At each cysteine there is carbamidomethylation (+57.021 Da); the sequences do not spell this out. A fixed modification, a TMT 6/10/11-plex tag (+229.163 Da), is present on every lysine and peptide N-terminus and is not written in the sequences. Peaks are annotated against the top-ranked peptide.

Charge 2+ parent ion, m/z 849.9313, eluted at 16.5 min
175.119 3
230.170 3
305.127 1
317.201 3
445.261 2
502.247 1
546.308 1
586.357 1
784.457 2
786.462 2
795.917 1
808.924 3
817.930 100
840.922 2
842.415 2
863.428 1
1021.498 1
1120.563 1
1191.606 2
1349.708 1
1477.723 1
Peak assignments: 817.930 -> precursor-64^2, 230.170 -> tag ion, 175.119 -> y_1, 317.201 -> b_1, 840.922 -> precursor-18^2, 445.261 -> b_2, 1191.606 -> b_10, 1120.563 -> b_9, 546.308 -> b_3, 863.428 -> b_6, 305.127 -> y_2-17, 1021.498 -> b_8
First choice: SQTSTESAVASVM[Oxidation]R, probability 0.90
Modifications: oxidation on M13 | Elemental formula: C65[13C]4H120N19[15N]O27S | Monoisotopic mass: 1697.8457 Da | Error: +1.4 ppm | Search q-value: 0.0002 | Species: Oceanidesulfovibrio marinus | Order taken from the database: S4-E6, S7-A8, S11-M13

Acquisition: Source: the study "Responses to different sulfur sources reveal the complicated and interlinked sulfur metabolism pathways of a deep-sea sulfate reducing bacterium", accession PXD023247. Derived from Oceanidesulfovibrio marinus. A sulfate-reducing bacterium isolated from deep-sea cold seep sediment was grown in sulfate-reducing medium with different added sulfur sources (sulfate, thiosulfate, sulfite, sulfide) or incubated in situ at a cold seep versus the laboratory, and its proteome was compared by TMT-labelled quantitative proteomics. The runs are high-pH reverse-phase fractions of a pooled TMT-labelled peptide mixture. Sample details: run type: fraction series; strain: CS1; material: cells. Enzyme: trypsin. For these measurements the instrument was Q Exactive Plus and fragmentation was done by HCD.